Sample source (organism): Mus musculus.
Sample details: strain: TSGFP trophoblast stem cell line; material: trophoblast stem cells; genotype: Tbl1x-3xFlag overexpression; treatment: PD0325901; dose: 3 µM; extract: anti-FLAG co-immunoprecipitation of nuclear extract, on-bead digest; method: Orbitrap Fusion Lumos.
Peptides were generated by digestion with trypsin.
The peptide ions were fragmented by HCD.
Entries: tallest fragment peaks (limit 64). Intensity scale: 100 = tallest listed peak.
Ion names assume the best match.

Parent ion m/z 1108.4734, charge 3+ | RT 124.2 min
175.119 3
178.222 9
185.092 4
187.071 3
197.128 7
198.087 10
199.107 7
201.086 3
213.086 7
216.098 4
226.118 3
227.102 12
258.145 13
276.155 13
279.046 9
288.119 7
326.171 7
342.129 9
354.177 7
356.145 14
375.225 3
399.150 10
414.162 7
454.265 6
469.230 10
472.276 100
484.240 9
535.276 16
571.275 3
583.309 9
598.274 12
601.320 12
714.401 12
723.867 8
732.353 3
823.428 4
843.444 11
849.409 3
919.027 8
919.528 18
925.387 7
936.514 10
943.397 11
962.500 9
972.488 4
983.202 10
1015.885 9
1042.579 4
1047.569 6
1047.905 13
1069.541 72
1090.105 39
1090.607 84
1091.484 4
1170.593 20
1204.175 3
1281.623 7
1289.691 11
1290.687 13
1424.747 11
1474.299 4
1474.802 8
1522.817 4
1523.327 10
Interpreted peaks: {"185.092": "int SP", "187.071": "int EG", "197.128": "int PV", "198.087": "b3-18", "199.107": "int TP", "201.086": "int AE", "213.086": "int PD", "216.098": "b3", "227.102": "int PE", "258.145": "y2-18", "276.155": "y2", "279.046": "int EC[+45.9877]", "288.119": "int SAE", "326.171": "int EPV", "342.129": "int PDE", "356.145": "int PEE", "375.225": "y3", "399.150": "int PDEG", "414.162": "b5-18", "454.265": "y4-18", "469.230": "int PEEL", "472.276": "y4", "535.276": "y9^2", "583.309": "y5-18", "598.274": "int PEELE", "601.320": "y5", "714.401": "y6", "843.444": "y7", "925.387": "b10-18", "943.397": "b10", "972.488": "y8", "1069.541": "y9", "1170.593": "y10", "1281.623": "y11-17"}
Hits:
- GSAESPDEGITTTEGEGEC[+45.9877]EQTPEELEPVEK, very likely, 90%
Molecular formula: C134H211N33O61S2 | Explained intensity: 58% | Source protein: Microtubule-associated protein 1B (Map1b, P14873) | Position in protein: 884-914 | Species: Mus musculus